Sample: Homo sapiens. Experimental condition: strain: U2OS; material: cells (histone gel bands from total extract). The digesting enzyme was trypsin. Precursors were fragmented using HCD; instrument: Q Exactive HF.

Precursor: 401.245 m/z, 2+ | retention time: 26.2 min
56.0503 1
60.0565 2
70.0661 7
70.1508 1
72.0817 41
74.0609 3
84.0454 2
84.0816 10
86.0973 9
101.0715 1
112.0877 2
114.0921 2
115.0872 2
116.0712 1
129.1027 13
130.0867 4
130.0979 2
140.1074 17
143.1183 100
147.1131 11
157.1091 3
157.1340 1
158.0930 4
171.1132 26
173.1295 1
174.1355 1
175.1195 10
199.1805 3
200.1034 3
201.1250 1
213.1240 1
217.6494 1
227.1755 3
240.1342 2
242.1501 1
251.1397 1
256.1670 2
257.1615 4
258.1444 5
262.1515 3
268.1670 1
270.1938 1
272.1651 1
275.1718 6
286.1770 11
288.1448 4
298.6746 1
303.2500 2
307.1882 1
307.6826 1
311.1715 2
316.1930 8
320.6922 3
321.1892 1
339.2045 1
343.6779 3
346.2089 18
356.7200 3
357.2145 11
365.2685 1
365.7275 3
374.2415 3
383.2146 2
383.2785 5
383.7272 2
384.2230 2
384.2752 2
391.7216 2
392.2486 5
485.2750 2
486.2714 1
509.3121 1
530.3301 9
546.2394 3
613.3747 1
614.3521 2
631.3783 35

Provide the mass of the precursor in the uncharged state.
Using (m/z − 1.00728) × 2, the mass is 800.475 Da.

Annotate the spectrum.
m/z 147.1131: y1 +K
m/z 275.1718: y2 +Q
m/z 346.2089: y3 +A
m/z 530.3301: y4 +K(+56.03)
m/z 631.3783: y5 +T
m/z 316.1930: y5^2
m/z 365.7275: y6^2 +V
m/z 171.1132: b2 +AV
m/z 129.1027: y1-H2O
m/z 130.0867: y1-NH3
m/z 257.1615: y2-H2O
m/z 258.1444: y2-NH3
m/z 614.3521: y5-NH3
m/z 307.1882: y5-H2O^2
m/z 307.6826: y5-NH3^2
m/z 356.7200: y6-H2O^2
m/z 357.2145: y6-NH3^2
m/z 509.3121: b5-H2O
m/z 143.1183: a2
m/z 173.1295: int. VT-CO
m/z 200.1034: int. AQ
m/z 201.1250: int. VT
m/z 256.1670: int. K(+56.03)A
m/z 268.1670: int. TK(+56.03)-H2O
m/z 286.1770: int. TK(+56.03)
m/z 384.2230: int. K(+56.03)AQ
m/z 485.2750: int. TK(+56.03)AQ
m/z 72.0817: imm. V
m/z 74.0609: imm. T
m/z 84.0454: imm. Q-NH3
m/z 84.0816: imm. K-NH3
m/z 101.0715: imm. Q

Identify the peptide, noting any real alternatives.
AVTK(+56.03)AQK
Assignment confidence: 0.90

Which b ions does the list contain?
b2.